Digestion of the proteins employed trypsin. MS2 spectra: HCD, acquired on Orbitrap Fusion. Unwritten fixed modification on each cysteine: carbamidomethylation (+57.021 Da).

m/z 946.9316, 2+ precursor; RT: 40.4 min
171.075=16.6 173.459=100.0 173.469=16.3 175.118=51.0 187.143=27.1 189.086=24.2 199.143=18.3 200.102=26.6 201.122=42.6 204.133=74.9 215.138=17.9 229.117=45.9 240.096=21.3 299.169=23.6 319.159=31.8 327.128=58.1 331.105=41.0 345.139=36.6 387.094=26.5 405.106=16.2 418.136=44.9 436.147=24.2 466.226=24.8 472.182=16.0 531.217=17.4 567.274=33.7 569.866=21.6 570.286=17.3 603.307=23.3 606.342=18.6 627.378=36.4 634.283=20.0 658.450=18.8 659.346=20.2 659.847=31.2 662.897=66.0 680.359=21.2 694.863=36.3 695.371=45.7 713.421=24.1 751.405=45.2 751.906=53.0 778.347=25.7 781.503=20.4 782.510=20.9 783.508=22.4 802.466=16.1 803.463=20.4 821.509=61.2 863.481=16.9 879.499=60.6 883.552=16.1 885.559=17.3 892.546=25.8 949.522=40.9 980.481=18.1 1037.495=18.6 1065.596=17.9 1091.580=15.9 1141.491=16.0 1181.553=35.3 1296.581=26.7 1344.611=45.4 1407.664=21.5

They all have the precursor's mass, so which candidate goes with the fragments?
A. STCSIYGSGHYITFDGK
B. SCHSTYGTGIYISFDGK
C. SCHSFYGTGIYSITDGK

Selected: A, STCSIYGSGHYITFDGK.

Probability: 99%
Fragment matches: 204.13 y2; 1344.61 y12; 418.14 b4-H2O; 331.11 b3-H2O; 1181.55 y11; 567.27 y5; 319.16 y3; 466.23 y4; 436.15 b4; 189.09 b2; 680.36 y6; 1037.50 y9; 980.48 y8; 531.22 b5-H2O; 171.08 b2-H2O